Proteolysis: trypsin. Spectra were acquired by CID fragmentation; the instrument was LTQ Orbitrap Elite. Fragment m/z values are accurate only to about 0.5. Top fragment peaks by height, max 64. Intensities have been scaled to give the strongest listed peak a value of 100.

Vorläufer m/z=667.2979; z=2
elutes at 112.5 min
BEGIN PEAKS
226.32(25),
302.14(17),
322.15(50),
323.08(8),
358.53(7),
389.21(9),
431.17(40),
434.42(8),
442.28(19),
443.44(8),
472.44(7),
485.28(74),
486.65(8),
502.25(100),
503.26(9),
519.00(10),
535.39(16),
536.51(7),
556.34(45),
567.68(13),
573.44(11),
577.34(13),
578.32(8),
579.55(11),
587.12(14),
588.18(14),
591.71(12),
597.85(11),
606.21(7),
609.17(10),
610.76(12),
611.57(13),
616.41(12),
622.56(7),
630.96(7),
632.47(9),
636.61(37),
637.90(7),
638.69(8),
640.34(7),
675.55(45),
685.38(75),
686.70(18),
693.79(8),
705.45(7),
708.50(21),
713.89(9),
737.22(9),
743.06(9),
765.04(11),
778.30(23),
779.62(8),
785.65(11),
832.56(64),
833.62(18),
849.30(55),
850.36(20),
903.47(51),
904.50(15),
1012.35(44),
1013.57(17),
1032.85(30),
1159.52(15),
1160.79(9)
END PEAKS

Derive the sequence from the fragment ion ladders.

The precursor is at m/z 667.2979, its charge is 2+, and its neutral mass is 1332.581 Da.

y fragments, read from the C-terminus, starting with one water and one proton (19.018):
y2 322.15: +303.13 = a gap, perhaps F + R, or M(+15.99) + R
y3 485.28: +163.13 = Y
y4 556.34: +71.06 = A
y5 685.38: +129.04 = E
y6 832.56: +147.18 = F
y7 903.47: +70.91 = A
Subtract the last y ion from the whole peptide (MH+): 430.12 = an open gap

b series read N-terminus first; origin at a proton (1.007):
b(n) 302.14: +301.13 = a gap, perhaps D + W
b(n) 431.17: +129.03 = E
b(n) 502.25: +71.08 = A
b(n) 778.30: +276.05 = a gap, perhaps E + F, or E + M(+15.99), or L/I + Y
b(n) 849.30: +71.00 = A
b(n) 1012.35: +163.05 = Y
b(n) 1159.52: +147.17 = F
Remainder from the last b ion to MH+ minus water: 156.06 = R

What the steps support is (301.13 Da)EAFEAYFR; they leave the rest open.

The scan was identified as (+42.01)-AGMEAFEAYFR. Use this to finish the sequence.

Gap 301.13 -> (+42.01)-AGM (301.110)
Total: 1332.581 Da calculated, 1332.581 Da from the precursor.

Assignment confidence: 0.99
Peak assignments: b3 at 302.14; y2 at 322.15; b4 at 431.17; y3 at 485.28; b5 at 502.25; b5 M+1 at 503.26; y4 at 556.34; y10^2 at 610.76; y5 at 685.38; b7 at 778.30; y6 at 832.56; y6 M+1 at 833.62; b8 at 849.30; b8 M+1 at 850.36; y7 at 903.47; y7 M+1 at 904.50; b9 at 1012.35; b10 at 1159.52